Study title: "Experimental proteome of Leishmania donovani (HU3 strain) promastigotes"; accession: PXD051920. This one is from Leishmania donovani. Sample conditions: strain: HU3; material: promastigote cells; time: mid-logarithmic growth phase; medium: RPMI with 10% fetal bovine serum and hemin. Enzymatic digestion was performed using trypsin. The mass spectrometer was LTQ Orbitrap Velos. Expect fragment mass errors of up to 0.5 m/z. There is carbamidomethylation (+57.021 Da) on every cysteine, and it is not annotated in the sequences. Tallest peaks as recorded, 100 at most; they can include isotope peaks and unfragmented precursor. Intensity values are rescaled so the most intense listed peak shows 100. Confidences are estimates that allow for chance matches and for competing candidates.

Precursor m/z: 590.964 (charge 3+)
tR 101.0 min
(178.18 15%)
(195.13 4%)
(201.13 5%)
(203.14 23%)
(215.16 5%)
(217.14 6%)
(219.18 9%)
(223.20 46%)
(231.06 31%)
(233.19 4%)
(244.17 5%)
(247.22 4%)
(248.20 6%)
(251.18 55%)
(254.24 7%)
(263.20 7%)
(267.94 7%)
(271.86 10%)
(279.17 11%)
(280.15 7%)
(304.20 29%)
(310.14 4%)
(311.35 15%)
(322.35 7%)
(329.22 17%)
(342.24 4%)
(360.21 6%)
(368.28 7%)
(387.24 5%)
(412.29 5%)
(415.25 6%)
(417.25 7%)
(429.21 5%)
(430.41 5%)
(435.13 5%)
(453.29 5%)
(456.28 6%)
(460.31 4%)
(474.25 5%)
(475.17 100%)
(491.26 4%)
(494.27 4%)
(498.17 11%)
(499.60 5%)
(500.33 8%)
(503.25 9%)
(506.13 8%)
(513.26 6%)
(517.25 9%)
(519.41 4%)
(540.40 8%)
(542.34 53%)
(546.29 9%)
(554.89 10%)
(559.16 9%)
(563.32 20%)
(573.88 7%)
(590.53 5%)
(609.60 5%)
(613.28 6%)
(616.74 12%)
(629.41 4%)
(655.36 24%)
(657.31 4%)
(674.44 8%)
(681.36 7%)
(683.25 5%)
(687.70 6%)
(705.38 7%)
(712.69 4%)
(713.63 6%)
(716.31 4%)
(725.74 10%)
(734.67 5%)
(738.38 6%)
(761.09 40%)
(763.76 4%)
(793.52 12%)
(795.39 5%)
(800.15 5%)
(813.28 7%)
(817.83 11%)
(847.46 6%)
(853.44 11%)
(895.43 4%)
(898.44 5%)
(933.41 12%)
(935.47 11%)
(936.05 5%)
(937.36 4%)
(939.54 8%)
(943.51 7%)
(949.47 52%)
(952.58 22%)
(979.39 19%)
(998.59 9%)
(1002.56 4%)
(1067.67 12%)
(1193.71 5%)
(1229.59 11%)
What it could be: {"HIAFADASPFGN(deam)GRPGR": "very high, 98%"}
Mods: deamidation on N12; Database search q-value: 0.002; Neutral mass: 1769.870 Da; Stretches of unproven order: F4-A5, A7-G11, G13-R14, P15-R17
Fragment assignments: 251.18 (b2), 542.34 (y5), 223.20 (a2), 761.09 (y15^2+), 304.20 (b3-H2O), 655.36 (b6), 329.22 (y3), 616.74 (y12^2+), 1229.59 (b12), 817.83 (y16^2+), 271.86 (y5^2+), 725.74 (y14^2+), 559.16 (y11^2+), 540.40 (b5), 322.35 (b3), 795.39 (b8-H2O), 215.16 (y2-NH3), 233.19 (b2-H2O), 657.31 (y6)